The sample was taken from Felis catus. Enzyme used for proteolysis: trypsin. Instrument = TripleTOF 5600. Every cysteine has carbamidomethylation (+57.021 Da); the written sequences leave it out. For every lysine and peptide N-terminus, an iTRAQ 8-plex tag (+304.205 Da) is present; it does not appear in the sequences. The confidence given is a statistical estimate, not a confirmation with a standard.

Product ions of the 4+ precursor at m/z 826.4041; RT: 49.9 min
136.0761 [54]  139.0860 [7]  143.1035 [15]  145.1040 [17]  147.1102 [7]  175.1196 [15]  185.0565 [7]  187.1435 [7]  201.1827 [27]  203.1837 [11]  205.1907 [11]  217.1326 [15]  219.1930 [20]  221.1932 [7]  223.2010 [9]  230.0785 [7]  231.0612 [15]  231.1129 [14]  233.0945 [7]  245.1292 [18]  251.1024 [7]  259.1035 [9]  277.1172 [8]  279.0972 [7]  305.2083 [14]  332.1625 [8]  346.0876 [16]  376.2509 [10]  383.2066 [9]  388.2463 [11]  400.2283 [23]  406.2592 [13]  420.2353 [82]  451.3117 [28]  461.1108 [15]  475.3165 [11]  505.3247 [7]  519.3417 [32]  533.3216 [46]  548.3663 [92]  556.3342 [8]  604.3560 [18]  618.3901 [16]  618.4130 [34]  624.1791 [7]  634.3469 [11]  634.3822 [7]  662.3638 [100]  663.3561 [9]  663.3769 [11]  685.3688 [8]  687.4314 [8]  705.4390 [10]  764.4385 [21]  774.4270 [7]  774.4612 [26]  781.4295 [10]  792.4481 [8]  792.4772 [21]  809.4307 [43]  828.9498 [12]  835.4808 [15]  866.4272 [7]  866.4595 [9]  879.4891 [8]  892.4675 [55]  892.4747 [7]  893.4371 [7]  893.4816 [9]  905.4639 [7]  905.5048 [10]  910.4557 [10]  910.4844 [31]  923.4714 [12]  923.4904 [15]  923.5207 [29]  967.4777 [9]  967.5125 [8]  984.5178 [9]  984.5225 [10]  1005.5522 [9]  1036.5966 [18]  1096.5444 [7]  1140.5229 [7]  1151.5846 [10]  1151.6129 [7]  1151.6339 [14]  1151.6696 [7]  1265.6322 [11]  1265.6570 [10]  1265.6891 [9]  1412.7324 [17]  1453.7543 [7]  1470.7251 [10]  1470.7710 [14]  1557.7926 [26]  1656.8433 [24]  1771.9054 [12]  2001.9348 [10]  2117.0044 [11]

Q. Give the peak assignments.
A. 175.1196 (y1 +R); 400.2283 (y3 +PQ); 556.3342 (y4 +R); 685.3688 (y5 +E); 984.5225 (y8 +GLE); 1470.7710 (y12); 1557.7926 (y13 +S); 1656.8433 (y14 +V); 828.9498 (y14^2); 1771.9054 (y15 +D); 2001.9348 (y17 +DD); 2117.0044 (y18 +D); 1140.5229 (y19^2 +Y); 420.2353 (b1 +D); 533.3216 (b2 +L); 662.3638 (b3 +E); 809.4307 (b4 +F); 910.4844 (b5 +T); 383.2066 (y3-NH3); 967.5125 (y8-NH3); 1096.5444 (y9-NH3); 1453.7543 (y12-NH3); 892.4747 (b5-H2O); 1005.5522 (b6-H2O); 505.3247 (a2); 634.3822 (a3); 332.1625 (int. SPF); 346.0876 (int. DDD); 461.1108 (int. DDDD); 136.0761 (imm. Y)

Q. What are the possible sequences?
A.
1. DLEFTIYDDDDVSPFLEGLEERPQR | near certain, 99%

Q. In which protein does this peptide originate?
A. Proteasome subunit alpha type-1 (PSMA1, A0ABI7YPY2), residues 274 to 298.